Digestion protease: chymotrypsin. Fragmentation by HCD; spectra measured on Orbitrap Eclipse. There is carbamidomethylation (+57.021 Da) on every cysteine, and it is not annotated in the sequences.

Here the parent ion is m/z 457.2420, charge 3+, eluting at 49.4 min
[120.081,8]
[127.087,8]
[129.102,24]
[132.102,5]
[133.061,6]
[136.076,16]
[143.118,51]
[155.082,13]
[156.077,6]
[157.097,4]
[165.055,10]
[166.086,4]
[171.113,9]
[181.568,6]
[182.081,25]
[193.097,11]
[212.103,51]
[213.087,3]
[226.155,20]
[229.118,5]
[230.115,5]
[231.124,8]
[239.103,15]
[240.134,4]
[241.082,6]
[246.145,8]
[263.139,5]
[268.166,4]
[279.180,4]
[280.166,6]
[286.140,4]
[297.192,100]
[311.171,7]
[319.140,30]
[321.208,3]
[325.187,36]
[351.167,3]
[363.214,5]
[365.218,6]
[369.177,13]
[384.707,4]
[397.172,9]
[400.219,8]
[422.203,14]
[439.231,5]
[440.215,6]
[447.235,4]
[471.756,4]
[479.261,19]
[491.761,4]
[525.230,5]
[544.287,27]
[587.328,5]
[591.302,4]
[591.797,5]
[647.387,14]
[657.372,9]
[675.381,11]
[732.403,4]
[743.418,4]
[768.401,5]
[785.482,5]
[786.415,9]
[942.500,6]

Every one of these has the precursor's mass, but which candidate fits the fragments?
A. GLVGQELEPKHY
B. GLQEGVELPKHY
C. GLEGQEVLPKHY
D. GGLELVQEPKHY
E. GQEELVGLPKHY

Answer: B, GLQEGVELPKHY. Series b and y, matched ions: 6 for A, 9 for B, 6 for C, 4 for D and 5 for E.

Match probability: 99%
Labelled peaks: imm. Y (136.076), a2 (143.118), b2 (171.113), y1 (182.081), EGV internal (286.140), y2 (319.140), PKH internal (363.214), y6-18^2+ (384.707), y3 (447.235), y8^2+ (471.756), y4 (544.287), y10-18^2+ (591.302), y10-17^2+ (591.797), y5 (657.372), y6-18 (768.401), y6 (786.415), y8 (942.500)